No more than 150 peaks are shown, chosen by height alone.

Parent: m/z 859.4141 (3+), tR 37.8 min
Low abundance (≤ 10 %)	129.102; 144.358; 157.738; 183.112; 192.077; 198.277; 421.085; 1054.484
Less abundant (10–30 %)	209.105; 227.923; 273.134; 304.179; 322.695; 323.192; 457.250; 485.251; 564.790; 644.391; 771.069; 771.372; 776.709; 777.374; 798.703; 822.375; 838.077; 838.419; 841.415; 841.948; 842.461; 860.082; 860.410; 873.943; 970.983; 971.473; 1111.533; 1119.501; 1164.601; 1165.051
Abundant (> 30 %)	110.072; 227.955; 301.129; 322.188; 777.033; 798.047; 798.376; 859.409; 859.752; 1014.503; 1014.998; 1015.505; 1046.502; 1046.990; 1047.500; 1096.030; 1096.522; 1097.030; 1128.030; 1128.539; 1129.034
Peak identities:
110.072 → Imm-H
304.179 → b3-H2O
322.188 → b3
322.695 → y5++
323.192 → b3 13C
485.251 → b4
564.790 → y10++
644.391 → y5
838.077 → precursor-CH4SO+++
859.409 → precursor+++
873.943 → y15++
1014.503 → y18-CH4SO++
1014.998 → y18-CH4SO++ 13C
1015.505 → y18-CH4SO++ 13C2
1046.502 → y18++
1096.030 → y19-CH4SO++
1111.533 → y10-NH3
1119.501 → y19-NH3++
1128.030 → y19++
1128.539 → y19++ 13C
1129.034 → y19++ 13C2
Call: LAHYSEEM(ox)QVMLGQSPDELRAR - 35%; else LAHYSEEMQVM(ox)LGQSPDELRAR - 20%
The fragments leave the site open.

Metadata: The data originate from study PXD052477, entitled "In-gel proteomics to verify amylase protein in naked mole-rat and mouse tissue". Species listed for the study: Mus musculus and Heterocephalus glaber. Experimental condition: extract: in-gel tryptic digest. enzyme=trypsin. Fragmentation was carried out by HCD, with Orbitrap Exploris 480 as the instrument.